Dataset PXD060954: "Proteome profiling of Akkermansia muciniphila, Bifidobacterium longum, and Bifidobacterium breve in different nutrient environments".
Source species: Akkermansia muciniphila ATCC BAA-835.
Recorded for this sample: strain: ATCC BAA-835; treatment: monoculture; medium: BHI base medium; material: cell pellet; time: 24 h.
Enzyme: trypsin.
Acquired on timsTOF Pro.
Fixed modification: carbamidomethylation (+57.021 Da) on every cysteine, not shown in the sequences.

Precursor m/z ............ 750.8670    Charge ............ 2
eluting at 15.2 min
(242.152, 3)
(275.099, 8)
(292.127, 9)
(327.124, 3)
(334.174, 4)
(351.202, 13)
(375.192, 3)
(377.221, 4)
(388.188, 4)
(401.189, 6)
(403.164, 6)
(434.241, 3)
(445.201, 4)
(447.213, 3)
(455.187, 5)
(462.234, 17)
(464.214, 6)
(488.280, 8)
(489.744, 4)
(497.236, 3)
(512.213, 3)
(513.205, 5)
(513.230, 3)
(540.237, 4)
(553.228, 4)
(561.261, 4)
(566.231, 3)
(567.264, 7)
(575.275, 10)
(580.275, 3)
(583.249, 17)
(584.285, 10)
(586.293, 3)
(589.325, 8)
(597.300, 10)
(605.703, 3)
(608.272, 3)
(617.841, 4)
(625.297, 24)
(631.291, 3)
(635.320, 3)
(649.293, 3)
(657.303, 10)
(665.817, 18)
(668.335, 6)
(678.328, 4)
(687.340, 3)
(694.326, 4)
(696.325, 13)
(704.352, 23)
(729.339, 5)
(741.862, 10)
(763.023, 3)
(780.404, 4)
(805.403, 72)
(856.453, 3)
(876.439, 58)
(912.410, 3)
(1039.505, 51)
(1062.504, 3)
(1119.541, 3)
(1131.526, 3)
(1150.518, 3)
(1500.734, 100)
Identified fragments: 292.127: internal-YQ, 334.174: b3+, 375.192: y3+, 434.241: a4+, 445.201: b4-NH3+, 455.187: internal-YQY, 462.234: b4+, 464.214: internal-QYAT, 488.280: y4+, 512.213: internal-GYQY, 575.275: y10-H2O++, 584.285: y10++, 589.325: y5+, 597.300: a5+, 608.272: b5-NH3+, 625.297: b5+, 657.303: y11-NH3++, 665.817: y11++, 668.335: a6+, 678.328: b6-H2O+, 687.340: y6-NH3+, 694.326: y12++, 696.325: b6+, 704.352: y6+, 741.862: precursor-H2O++, 805.403: y7+, 876.439: y8+, 912.410: b8+, 1039.505: y9+, 1150.518: y10-NH3+, 1500.734: precursor+
Candidate: IGYQYATDTLEAR
ID confidence: 99%
PTMs: none
Formula: C66H101N17O23
Precursor error: -4.1 ppm
Precursor neutral mass: 1499.719 Da
Specificity: one end was not made by the enzyme
Order not fixed by the main ion series: E11-R13